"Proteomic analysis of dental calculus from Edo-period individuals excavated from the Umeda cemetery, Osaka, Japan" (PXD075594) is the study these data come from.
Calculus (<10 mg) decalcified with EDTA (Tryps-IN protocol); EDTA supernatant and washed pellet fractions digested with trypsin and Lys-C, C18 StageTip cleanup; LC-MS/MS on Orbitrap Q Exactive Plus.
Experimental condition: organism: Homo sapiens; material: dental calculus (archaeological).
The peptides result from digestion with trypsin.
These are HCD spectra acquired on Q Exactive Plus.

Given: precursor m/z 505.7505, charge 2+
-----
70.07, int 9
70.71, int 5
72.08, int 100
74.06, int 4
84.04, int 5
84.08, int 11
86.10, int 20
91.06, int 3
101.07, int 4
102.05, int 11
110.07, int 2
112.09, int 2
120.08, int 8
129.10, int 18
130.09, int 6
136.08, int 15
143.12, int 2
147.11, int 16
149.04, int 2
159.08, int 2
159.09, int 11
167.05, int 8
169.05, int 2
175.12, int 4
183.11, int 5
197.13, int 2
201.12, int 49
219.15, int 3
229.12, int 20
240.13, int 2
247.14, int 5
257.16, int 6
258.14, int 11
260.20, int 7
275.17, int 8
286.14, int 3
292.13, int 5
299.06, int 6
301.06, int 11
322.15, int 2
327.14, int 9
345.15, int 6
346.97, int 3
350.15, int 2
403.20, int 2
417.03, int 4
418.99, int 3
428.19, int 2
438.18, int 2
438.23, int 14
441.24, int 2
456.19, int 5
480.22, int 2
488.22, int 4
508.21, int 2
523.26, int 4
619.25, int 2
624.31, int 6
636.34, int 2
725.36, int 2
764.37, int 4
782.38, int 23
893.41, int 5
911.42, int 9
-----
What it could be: {"VQ[Deamidated]GTWYQK": "99%"}
Modifications: deamidation on Q2 | Chemical formula: C47H67N11O14 | Calculated monoisotopic mass: 1009.4869 Da | Mass error: -0.4 ppm | Matched intensity: 71%
Assigned peaks: imm(V) = 72.08; a2 = 201.12; y6 = 782.38; b2 = 229.12; y1-H2O = 129.10; y1 = 147.11; imm(Y) = 136.08; y3 = 438.23; imm(K-NH3) = 84.08; imm(W) = 159.09; a3 = 258.14; y7 = 911.42; GTW-H2O internal = 327.14; y2 = 275.17; GTW internal = 345.15; y1-NH3 = 130.09; y2-H2O = 257.16; y4 = 624.31; imm(Q-NH3) = 84.04; y7-H2O = 893.41; YQ internal = 292.13; y6-H2O = 764.37; imm(T) = 74.06; imm(Q) = 101.07; b3 = 286.14; GTWY internal = 508.21; y5 = 725.36; WY-CO internal = 322.15; GT internal = 159.08; WY internal = 350.15